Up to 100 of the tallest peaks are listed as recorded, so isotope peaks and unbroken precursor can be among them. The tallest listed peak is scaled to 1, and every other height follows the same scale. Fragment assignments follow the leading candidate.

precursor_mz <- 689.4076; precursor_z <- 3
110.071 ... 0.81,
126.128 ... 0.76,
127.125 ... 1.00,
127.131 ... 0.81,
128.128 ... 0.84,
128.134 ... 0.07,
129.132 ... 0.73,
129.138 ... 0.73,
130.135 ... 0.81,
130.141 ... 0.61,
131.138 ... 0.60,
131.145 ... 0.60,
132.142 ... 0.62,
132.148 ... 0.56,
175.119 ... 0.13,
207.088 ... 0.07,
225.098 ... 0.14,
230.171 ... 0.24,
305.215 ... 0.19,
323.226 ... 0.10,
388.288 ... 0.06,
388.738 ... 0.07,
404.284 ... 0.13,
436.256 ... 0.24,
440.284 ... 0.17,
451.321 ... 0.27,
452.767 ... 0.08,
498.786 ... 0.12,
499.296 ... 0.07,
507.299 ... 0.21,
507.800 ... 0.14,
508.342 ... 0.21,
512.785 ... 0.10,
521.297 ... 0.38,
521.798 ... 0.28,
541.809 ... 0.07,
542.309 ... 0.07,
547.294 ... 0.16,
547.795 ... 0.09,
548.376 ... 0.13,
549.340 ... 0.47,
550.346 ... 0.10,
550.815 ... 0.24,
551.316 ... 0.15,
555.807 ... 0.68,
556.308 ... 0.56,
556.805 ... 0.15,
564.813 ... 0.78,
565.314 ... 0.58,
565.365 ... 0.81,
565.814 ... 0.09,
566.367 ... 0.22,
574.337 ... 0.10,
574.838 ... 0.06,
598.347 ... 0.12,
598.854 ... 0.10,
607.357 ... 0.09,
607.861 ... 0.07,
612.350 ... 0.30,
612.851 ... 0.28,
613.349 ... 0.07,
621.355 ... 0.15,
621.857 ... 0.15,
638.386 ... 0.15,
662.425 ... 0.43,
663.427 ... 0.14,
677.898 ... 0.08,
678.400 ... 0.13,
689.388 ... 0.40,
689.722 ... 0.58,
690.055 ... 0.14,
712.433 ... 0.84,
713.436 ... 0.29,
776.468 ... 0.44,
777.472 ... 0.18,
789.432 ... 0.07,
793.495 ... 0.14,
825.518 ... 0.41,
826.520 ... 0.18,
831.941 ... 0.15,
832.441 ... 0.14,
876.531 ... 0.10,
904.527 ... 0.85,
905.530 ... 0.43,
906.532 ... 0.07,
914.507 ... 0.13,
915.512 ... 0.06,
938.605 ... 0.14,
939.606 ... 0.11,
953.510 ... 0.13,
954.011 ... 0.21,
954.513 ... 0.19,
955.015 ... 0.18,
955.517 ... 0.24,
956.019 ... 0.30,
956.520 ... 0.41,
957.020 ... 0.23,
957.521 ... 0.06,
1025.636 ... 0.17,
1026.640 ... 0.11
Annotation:
127.125 → tag reporter
904.527 → b(5)+
712.433 → y(4)+
128.128 → tag reporter
565.365 → y(3)+
110.071 → immonium H
127.131 → tag reporter
130.135 → tag reporter
564.813 → b(7)++
126.128 → tag reporter
129.132 → tag reporter
129.138 → tag reporter
555.807 → b(7)-H2O++
132.142 → tag reporter
130.141 → tag reporter
131.145 → tag reporter
131.138 → tag reporter
565.314 → b(7)++ 13C
132.148 → tag reporter
556.308 → b(7)-H2O++ 13C
549.340 → b(2)+
776.468 → b(4)+
905.530 → b(5)+ 13C
662.425 → b(3)+
825.518 → y(5)+
521.297 → b(6)++
612.350 → b(8)-H2O++
713.436 → y(4)+ 13C
521.798 → b(6)++ 13C
612.851 → b(8)-H2O++ 13C
451.321 → y(1)+
436.256 → b(1)+
566.367 → y(3)+ 13C
508.342 → y(2)+
305.215 → whole tag
777.472 → b(4)+ 13C
826.520 → y(5)+ 13C
1025.636 → y(7)+
621.857 → b(8)++ 13C
621.355 → b(8)++
556.805 → b(7)-H2O++ 13C2
938.605 → y(6)+
225.098 → int(HS)
663.427 → b(3)+ 13C
678.400 → b(9)++ 13C
939.606 → y(6)+ 13C
1026.640 → y(7)+ 13C
876.531 → a(5)+
550.346 → b(2)+ 13C
512.785 → b(6)-NH3++
565.814 → b(7)++ 13C2
677.898 → b(9)++
128.134 → tag reporter
207.088 → int(HS-H2O)
613.349 → b(8)-H2O++ 13C2
906.532 → b(5)+ 13C2
Putative peptide: (+304.21)-MLLNQHSLLFGGK(+304.21)
How sure: very strong
Formula: C82[13C]14H158N20[15N]4O23S | Monoisotopic mass: 2065.2003 Da | Mass error: +0.3 ppm | Share of listed intensity explained: 76% | Source protein: [Pyruvate dehydrogenase (acetyl-transferring)] kinase isozyme 1, mitochondrial (Pdk1, Q8BFP9) | Residues: 193-205 | Taxon: Mus musculus | Order not shown by the fragments: none

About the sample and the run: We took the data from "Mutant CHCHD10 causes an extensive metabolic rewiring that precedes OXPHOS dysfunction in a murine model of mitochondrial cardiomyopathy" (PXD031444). Species: Mus musculus. Recorded for this sample: material: heart. Digestion was done with trypsin. Fragmentation: HCD; instrument: Orbitrap Fusion Lumos.